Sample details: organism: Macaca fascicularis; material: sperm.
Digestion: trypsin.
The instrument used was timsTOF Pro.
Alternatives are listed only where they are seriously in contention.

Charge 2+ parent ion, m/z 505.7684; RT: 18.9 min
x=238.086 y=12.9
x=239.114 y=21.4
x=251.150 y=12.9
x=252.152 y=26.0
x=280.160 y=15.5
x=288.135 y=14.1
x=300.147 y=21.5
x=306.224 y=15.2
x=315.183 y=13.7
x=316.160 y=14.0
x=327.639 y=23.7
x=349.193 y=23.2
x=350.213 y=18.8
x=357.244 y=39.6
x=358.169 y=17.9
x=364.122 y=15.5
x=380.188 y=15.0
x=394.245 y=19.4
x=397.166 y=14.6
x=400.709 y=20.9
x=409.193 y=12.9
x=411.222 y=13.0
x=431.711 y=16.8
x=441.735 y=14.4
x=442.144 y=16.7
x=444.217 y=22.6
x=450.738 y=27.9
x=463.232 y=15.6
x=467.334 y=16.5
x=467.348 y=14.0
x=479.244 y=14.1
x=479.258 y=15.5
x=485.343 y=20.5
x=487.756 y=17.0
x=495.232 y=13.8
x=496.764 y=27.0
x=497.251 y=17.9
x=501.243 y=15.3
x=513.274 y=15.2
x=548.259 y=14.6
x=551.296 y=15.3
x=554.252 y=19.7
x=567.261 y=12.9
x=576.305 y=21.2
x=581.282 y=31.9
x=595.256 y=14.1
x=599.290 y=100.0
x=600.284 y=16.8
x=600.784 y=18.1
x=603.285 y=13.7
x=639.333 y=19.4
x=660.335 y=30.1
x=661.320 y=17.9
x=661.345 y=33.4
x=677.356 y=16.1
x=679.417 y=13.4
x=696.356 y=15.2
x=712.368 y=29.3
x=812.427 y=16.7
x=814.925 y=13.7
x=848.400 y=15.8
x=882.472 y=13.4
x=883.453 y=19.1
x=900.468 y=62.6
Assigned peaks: none made
Proposed sequence: none found
Observed mass: 1009.522 Da